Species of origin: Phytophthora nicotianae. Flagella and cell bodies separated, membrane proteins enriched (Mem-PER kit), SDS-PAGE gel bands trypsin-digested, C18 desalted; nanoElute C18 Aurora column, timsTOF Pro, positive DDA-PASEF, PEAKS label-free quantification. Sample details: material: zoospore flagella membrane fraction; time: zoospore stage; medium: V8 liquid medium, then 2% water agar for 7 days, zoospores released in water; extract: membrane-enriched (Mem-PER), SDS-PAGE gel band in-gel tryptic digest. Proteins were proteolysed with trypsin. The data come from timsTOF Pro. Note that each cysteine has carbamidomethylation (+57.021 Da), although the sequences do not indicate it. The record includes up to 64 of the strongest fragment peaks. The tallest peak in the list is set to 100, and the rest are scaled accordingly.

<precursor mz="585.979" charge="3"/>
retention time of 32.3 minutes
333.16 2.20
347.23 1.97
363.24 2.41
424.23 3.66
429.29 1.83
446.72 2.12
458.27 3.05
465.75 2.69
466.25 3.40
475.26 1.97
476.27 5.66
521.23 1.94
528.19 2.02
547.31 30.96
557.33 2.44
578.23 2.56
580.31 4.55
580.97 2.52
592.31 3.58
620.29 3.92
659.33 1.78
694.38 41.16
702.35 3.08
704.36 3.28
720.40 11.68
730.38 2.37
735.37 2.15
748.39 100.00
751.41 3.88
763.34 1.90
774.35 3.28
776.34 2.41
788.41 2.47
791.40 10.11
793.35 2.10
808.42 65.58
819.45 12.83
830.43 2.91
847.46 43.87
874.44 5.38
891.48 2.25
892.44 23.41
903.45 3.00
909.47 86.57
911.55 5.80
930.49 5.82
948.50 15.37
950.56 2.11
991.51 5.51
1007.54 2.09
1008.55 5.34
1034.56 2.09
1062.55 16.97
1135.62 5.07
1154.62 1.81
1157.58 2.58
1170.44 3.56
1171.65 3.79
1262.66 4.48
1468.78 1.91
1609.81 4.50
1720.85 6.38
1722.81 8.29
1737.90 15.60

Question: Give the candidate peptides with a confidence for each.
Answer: KVDLEYVTNFAELSK - 99%

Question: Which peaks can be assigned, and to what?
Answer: 748.39 is b6, 909.47 is y8, 808.42 is y7, 847.46 is b7, 694.38 is y6, 547.31 is y5, 892.44 is y8-NH3, 1062.55 is b9, 948.50 is b8, 720.40 is a6, 791.40 is y7-NH3, 930.49 is b8-H2O, 476.27 is y4, 991.51 is y9-NH3, 580.31 is parent-NH3^3, 1609.81 is b14, 424.23 is b7^2, 466.25 is b8-NH3^2, 830.43 is b7-NH3, 465.75 is b8-H2O^2, 730.38 is b6-H2O, 333.16 is int NFA, 446.72 is y8-NH3^2, 1034.56 is a9, 347.23 is y3

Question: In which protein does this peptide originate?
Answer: NAD-dependent epimerase/dehydratase domain-containing protein (L917_12224, W2KVY1), residues 104 to 118 (other genes whose proteins hold it: 1).

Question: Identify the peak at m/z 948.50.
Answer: m/z 948.50, ion b8, the first 8 residues (KVDLEYVT), charge 1+.

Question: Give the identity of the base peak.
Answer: The annotation at m/z 748.39 is b6, which stands for the first 6 residues (KVDLEY), charge 1+.

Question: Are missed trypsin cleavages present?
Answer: Missed sites: 1, after K1.